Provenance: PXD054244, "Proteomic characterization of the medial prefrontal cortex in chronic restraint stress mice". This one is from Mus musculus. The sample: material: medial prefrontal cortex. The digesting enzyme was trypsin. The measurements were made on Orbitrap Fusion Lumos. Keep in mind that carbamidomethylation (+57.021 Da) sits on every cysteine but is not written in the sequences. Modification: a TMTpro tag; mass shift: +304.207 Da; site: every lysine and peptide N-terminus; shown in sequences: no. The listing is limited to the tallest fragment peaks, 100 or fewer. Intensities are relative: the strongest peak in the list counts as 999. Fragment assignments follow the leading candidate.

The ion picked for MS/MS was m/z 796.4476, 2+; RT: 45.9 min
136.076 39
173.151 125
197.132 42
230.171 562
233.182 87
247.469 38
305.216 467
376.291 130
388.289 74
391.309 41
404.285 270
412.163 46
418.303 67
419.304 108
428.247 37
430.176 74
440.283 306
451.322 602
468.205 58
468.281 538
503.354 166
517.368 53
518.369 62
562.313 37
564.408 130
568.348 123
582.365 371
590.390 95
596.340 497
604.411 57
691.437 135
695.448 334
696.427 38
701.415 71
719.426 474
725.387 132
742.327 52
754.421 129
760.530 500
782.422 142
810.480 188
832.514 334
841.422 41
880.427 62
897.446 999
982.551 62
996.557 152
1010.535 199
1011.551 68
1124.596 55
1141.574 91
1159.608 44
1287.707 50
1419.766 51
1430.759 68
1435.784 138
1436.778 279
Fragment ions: [(897.446, "b4"), (451.322, "y1"), (468.281, "b1"), (596.340, "b2"), (305.216, "cleaved tag"), (582.365, "y2"), (695.448, "y3"), (440.283, "a1"), (1010.535, "b5"), (810.480, "y4"), (996.557, "y5"), (782.422, "b3"), (754.421, "a3"), (568.348, "a2"), (1141.574, "b6"), (430.176, "int QWD"), (880.427, "b4-NH3"), (136.076, "immonium Y")]
Top candidate: YQWDIMK, 0.99
Elemental formula: C62[13C]14H116N12[15N]4O18S | Calculated mass: 1590.8725 Da | Matched intensity: 52% | Backbone bonds with an ion: 6 of 6 | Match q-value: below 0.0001 | Source protein: Leucine--tRNA ligase, cytoplasmic (Lars1, Q8BMJ2) | Protein's organism: Mus musculus